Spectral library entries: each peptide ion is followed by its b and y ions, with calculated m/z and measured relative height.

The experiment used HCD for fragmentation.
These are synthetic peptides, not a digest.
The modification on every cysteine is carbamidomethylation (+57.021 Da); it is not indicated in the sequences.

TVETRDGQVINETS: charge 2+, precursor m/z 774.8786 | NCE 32
986.490   100.0 = b9+;
1099.574   94.0 = b10+;
887.422   59.0 = b8+;
207.098   45.0 = y2+;
201.123   39.0 = b2+;
1213.617   27.0 = b11+;
671.833   24.0 = b12++;
493.749   19.0 = b9++;
1342.660   19.0 = b12+;
444.215   17.0 = b8++;
1348.634   14.0 = y12+;
587.315   12.0 = b5+;
106.050   11.0 = y1+;
450.183   9.0 = y4+;
702.342   8.0 = b6+;
1219.591   8.0 = y11+;
759.363   7.0 = b7+;
336.140   6.0 = y3+;
330.166   5.0 = b3+;
563.267   4.0 = y5+;
550.291   3.0 = b10++;
607.312   3.0 = b11++;
1118.544   3.0 = y10+;
431.214   2.0 = b4+;
722.357   2.0 = b13++

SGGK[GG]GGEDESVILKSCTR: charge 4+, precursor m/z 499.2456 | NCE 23
532.300   100.0 = y9++;
654.335   90.0 = y11++;
636.314   68.0 = y17+++;
439.250   66.0 = y7++;
617.307   66.0 = y16+++;
596.821   42.0 = y10++;
488.784   36.0 = y8++;
775.878   28.0 = y14++;
598.300   26.0 = y15+++;
382.708   22.0 = y6++;
145.061   20.0 = b2+;
344.156   19.0 = b7++;
466.191   18.0 = b9++;
802.333   15.0 = b8+;
401.670   14.0 = b8++;
523.229   14.0 = y4+;
687.306   14.0 = b7+;
718.856   14.0 = y12++;
651.324   13.0 = y5+;
747.367   13.0 = y13++;
436.559   11.0 = y11+++;
444.220   10.0 = b4+;
509.707   8.0 = b10++;
764.408   8.0 = y6+;
501.242   7.0 = b5+;
517.587   7.0 = y14+++;
1018.407   7.0 = b10+;
326.166   6.0 = y5++;
931.375   6.0 = b9+;
222.614   5.0 = b4++;
479.573   5.0 = y12+++;
558.263   5.0 = b6+;
355.202   4.0 = y9+++;
262.118   3.0 = y4++

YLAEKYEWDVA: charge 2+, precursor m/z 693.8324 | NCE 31
1198.542   100.0 = b9+;
277.155   81.0 = b2+;
897.435   46.0 = b7+;
1110.510   37.0 = y9+;
189.123   35.0 = y2+;
768.393   23.0 = b6+;
348.192   18.0 = b3+;
1083.515   17.0 = b8+;
599.774   14.0 = b9++;
477.234   13.0 = b4+;
605.329   8.0 = b5+;
910.430   8.0 = y7+;
1039.473   7.0 = y8+

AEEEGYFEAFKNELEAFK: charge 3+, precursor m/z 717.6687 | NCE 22
975.960   100.0 = y16++;
201.087   56.0 = b2+;
846.917   40.0 = y14++;
911.438   35.0 = y15++;
736.875   17.0 = y12++;
330.130   11.0 = b3+;
818.406   8.0 = y13++;
459.172   6.0 = b4+;
663.340   5.0 = y11++;
598.819   3.0 = y10++;
1040.481   3.0 = y17++;
489.766   2.0 = y8++;
563.301   2.0 = y9++;
607.345   2.0 = y5+;
850.430   2.0 = y7+;
365.218   1.0 = y3+;
516.194   1.0 = b5+;
679.257   1.0 = b6+

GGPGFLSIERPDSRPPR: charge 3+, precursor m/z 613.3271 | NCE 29
306.682   100.0 = y5++;
655.352   17.1 = y11++;
711.894   17.1 = y12++;
1226.616   12.2 = b12+;
490.773   7.3 = y8++;
785.428   7.3 = y13++;
813.939   7.3 = y14++;
269.124   4.9 = b4+;
369.224   4.9 = y3+;
416.193   4.9 = b5+;
611.836   4.9 = y10++;
612.358   2.4 = y5+